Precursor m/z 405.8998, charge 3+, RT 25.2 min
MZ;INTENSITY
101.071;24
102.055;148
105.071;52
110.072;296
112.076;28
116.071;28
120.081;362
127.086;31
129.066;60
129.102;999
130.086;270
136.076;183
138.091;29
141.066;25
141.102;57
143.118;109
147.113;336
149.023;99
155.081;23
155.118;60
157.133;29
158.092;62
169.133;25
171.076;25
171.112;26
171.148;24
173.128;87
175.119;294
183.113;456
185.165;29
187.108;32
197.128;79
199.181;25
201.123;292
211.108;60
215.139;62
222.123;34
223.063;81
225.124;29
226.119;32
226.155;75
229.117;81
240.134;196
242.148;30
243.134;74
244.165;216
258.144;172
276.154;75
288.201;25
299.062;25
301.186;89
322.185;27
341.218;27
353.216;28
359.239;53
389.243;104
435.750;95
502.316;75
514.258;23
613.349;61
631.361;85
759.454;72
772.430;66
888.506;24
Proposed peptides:
1. EVVEKELLEK: 99%
PTMs: none | Formula: C54H94N12O19 | Theoretical neutral mass: 1214.6758 Da | Mass error: +1.4 ppm | Intensity explained: 43% | Backbone bonds with an ion: 8 of 9 | Source protein: RB1-inducible coiled-coil protein 1 (RB1CC1, Q8TDY2) | Protein positions: 1254-1263 | Protein's organism: Homo sapiens | Residues whose order the peaks leave open: E1-V2
Labelled peaks:
ion	m/z
a1	102.06
y1-H2O	129.10
y1-NH3	130.09
y1	147.11
a2	201.12
b2-H2O	211.11
b2	229.12
y2-H2O	258.14
y2	276.15
y3	389.24
y7-H2O^2	435.75
y4	502.32
y5-H2O	613.35
y5	631.36
y6	759.45
y7	888.51

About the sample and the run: Sample from Homo sapiens. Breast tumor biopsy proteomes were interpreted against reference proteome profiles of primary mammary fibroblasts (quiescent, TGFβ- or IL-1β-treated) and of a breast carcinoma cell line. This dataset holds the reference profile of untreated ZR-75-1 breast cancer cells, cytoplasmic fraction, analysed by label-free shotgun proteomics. Enzyme: trypsin. Fragmentation | HCD.